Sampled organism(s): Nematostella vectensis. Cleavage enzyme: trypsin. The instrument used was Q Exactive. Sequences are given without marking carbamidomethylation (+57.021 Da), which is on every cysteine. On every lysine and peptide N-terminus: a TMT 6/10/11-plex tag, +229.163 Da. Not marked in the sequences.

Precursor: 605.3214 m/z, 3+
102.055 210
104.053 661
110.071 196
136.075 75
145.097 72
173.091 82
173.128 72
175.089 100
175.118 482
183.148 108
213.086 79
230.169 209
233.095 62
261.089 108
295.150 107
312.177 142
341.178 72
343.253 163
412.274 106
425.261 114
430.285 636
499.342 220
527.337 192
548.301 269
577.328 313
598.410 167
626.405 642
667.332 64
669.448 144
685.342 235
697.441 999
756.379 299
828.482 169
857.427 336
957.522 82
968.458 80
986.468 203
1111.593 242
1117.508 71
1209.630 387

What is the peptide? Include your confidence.
  LSPVAMETAEMLHR [99%]

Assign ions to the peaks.
175.118 -> y1, 312.177 -> y2, 425.261 -> y3, 685.342 -> y5, 756.379 -> y6, 857.427 -> y7, 986.468 -> y8, 1117.508 -> y9, 343.253 -> b1, 430.285 -> b2, 527.337 -> b3, 626.405 -> b4, 697.441 -> b5, 828.482 -> b6, 957.522 -> b7, 295.150 -> y2-NH3, 667.332 -> y5-H2O, 968.458 -> y8-H2O, 412.274 -> b2-H2O, 1111.593 -> b9-H2O, 499.342 -> a3, 598.410 -> a4, 669.448 -> a5, 145.097 -> int. TA-CO, 173.091 -> int. TA, 233.095 -> int. ME-CO, 261.089 -> int. ME, 102.055 -> immonium E, 104.053 -> immonium M, 110.071 -> immonium H, 230.169 -> whole tag

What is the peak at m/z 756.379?
The peak at m/z 756.379 is the ion y6, which here means the last 6 residues (AEMLHR), charge 1+.

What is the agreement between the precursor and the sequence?
Theoretical m/z 605.3216; mass error -0.3 ppm.